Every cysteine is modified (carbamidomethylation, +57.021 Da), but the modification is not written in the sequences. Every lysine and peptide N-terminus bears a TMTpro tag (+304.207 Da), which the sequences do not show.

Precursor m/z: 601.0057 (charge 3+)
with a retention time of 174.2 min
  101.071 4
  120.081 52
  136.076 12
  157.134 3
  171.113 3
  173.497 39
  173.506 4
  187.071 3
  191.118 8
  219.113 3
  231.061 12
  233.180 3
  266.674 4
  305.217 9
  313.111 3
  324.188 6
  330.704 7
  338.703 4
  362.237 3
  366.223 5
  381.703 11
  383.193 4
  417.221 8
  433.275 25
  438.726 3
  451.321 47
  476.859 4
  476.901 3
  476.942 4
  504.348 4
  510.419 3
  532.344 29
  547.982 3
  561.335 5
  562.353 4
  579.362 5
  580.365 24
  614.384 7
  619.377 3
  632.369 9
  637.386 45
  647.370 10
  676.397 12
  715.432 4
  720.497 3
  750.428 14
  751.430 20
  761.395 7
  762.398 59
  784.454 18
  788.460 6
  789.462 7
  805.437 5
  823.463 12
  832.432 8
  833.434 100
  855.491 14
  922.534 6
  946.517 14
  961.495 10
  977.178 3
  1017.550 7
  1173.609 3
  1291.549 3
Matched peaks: 451.321 y1, 580.365 y2, 637.386 y3, 784.454 y4, 855.491 y5, 362.237 b1, 433.275 b2, 532.344 b3, 647.370 b4, 762.398 b5, 833.434 b6, 946.517 b7, 1017.550 b8, 562.353 y2-H2O, 619.377 y3-H2O, 504.348 a3, 805.437 a6, 171.113 internal AV, 187.071 internal DA, 191.118 internal AF-CO, 219.113 internal AF, 231.061 internal DD, 120.081 F immonium, 305.217 whole tag
Best candidate: GAVDDAIAFGEK
Est. probability: 0.99
Next best: -
Mods: only the fixed ones
Elemental formula: C68[13C]14H131N15[15N]4O25
Calculated monoisotopic mass: 1799.9915 Da
Precursor mass error: +2.1 ppm
Intensity explained: 64%
Cleavages seen: 11 of 11
Species: Mus musculus
Order not shown by the fragments: none

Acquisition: The sample is from Mus musculus. Digest: trypsin. How were the spectra acquired? On Orbitrap Fusion, using HCD.